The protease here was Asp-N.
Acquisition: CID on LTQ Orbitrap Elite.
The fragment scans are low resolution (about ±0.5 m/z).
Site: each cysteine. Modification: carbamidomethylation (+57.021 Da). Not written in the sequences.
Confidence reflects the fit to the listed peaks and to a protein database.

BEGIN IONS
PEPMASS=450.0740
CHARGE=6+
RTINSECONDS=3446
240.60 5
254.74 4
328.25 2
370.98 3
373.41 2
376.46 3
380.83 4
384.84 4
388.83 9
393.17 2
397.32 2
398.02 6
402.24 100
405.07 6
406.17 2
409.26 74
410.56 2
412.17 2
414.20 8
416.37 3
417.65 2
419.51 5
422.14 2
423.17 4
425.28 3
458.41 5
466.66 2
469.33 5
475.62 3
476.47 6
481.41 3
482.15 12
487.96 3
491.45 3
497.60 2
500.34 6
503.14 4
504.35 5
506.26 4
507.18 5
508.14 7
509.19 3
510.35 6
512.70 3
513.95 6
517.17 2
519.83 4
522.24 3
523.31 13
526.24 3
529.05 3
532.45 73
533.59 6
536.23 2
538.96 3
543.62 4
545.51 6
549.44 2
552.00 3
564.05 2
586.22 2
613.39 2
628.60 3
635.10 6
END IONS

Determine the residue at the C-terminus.
That is leucine or isoleucine (L/I).

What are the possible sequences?
DRVHFIFKHKNPLTGEYSEKHL 0.99

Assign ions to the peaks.
388.83 y6++
397.32 y3
482.15 y8++
523.31 y9-H2O++
532.45 y9++
613.39 y5

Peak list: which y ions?
y3, y5, y6, y8 and y9.